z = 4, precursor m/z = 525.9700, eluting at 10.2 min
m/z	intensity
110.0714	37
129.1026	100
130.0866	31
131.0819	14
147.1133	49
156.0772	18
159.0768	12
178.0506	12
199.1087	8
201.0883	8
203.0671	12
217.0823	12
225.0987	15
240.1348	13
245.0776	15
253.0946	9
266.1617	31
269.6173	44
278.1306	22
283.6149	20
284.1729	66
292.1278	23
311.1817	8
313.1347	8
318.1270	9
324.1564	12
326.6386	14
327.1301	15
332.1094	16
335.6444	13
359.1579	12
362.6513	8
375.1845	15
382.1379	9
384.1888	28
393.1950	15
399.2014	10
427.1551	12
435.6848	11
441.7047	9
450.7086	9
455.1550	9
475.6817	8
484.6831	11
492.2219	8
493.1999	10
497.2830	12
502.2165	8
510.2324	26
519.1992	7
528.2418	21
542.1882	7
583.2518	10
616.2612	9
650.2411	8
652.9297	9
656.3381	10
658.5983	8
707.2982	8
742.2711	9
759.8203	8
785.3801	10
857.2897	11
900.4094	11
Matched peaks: [(147.1133, "y1+ +K"), (284.1729, "y2+ +H"), (399.2014, "y3+ +D"), (528.2418, "y4+ +E"), (656.3381, "y5+ +K"), (785.3801, "y6+ +E"), (393.1950, "y6++"), (900.4094, "y7+ +D"), (450.7086, "y7++"), (616.2612, "y10++ +DSE"), (759.8203, "y13++ +SAE"), (359.1579, "b3+ +KDD"), (583.2518, "b5+ +SH"), (292.1278, "b5++"), (335.6444, "b6++ +S"), (435.6848, "b8++ +AE"), (493.1999, "b9++ +D"), (129.1026, "y1-H2O+"), (130.0866, "y1-NH3+"), (266.1617, "y2-H2O+"), (510.2324, "y4-H2O+"), (384.1888, "y6-H2O++"), (441.7047, "y7-H2O++"), (707.2982, "y12-H2O++"), (283.6149, "b5-NH3++"), (326.6386, "b6-H2O++"), (327.1301, "b6-NH3++"), (362.6513, "b7-NH3++"), (484.6831, "b9-NH3++"), (650.2411, "b12-NH3++"), (131.0819, "internal SA-CO"), (159.0768, "internal SA"), (201.0883, "internal AE"), (203.0671, "internal DS"), (217.0823, "internal SE"), (225.0987, "internal SH"), (245.0776, "internal ED"), (253.0946, "internal DH"), (332.1094, "internal EDS"), (382.1379, "internal EDH"), (455.1550, "internal DDSH"), (502.2165, "internal EDEK"), (110.0714, "imm(H)")]
Sequence: KDDSHSAEDSEDEKEDHK
Probability: 99%
Mods: none; Molecular formula: C82H125N25O40; Monoisotopic mass: 2099.8516 Da; Mass error: -0.3 ppm; Cleavages seen: 12 of 17; Source protein: Nuclear ubiquitous casein and cyclin-dependent kinase substrate 1 (NUCKS1, Q9H1E3); Observed mass: 2099.851 Da; Order not fixed by the main ion series: K1-D3, S4-H5, A7-E8, S10-E11

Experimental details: The sample was sourced from Homo sapiens. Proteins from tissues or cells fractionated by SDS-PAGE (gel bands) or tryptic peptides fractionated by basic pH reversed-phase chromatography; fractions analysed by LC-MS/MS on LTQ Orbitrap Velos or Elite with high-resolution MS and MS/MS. Sample conditions: clinical group: histologically normal; time: adult; material: frontal cortex; extract: basic reversed-phase peptide fractionation; method: basic reversed-phase fractionation, LTQ Orbitrap Elite; fraction: 08. The proteins were cleaved with trypsin. Fragmentation was done with HCD.